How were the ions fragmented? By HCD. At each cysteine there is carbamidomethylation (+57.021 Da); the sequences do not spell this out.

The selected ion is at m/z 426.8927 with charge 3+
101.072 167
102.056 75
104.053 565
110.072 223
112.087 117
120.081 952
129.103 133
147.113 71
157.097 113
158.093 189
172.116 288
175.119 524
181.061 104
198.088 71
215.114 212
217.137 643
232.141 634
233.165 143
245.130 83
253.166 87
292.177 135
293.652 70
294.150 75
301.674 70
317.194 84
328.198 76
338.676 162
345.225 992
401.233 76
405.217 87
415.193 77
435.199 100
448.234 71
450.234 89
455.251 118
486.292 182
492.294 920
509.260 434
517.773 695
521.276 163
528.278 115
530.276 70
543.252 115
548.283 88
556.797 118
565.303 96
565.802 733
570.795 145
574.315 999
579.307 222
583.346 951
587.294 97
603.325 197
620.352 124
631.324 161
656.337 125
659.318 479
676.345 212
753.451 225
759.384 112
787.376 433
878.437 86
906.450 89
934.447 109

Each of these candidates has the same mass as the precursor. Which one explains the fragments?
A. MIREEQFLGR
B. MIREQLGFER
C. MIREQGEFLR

A; MIREEQFLGR.

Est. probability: 99%
Labelled peaks:
101.072,immonium Q
102.056,immonium E
104.053,immonium M
112.087,immonium R-NH3
120.081,immonium F
158.093,y1-NH3
175.119,y1
215.114,y2-NH3
217.137,a2
232.141,y2
245.130,b2
328.198,y3-NH3
345.225,y3
401.233,b3
415.193,int. REE
492.294,y4
509.260,y8-NH3++
517.773,y8++
528.278,int. IREE
530.276,b4
543.252,int. REEQ
565.802,y9-NH3++
574.315,y9++
603.325,y5-NH3
620.352,y5
631.324,a5
659.318,b5
759.384,a6
787.376,b6
878.437,y7
906.450,a7
934.447,b7